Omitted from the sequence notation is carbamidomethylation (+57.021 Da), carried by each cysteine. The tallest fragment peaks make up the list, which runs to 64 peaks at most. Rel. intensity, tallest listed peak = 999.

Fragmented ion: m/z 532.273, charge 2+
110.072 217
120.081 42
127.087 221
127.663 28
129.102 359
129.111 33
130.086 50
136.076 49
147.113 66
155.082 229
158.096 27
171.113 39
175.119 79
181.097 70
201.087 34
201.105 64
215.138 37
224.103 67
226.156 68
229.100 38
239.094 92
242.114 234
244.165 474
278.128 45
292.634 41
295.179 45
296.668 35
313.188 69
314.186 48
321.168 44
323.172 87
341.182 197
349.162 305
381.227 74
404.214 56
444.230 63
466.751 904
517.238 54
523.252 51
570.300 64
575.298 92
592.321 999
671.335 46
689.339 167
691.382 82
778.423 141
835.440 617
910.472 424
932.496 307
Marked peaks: imm. H 110.072 | PG-CO internal 127.087 | y1-H2O 129.102 | y1-NH3 130.086 | y1 147.113 | PG internal 155.082 | a2 201.105 | PGS-H2O internal 224.103 | y2-H2O 226.156 | b2 229.100 | PGS internal 242.114 | y2 244.165 | y5(2+) 296.668 | PGSV internal 341.182 | PNH internal 349.162 | y3 381.227 | y9(2+) 466.751 | y5-NH3 575.298 | y5 592.321 | y6 691.382 | y7 778.423 | y8 835.440 | y9 932.496
Top candidate: MPGSVPNHPK - very high, 99%
PTMs: none | Molecular formula: C46H74N14O13S | Monoisotopic mass: 1062.5280 Da | Organism: Homo sapiens | Neutral mass: 1062.531 Da

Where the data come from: Sample: Homo sapiens. Spectra were acquired by HCD fragmentation.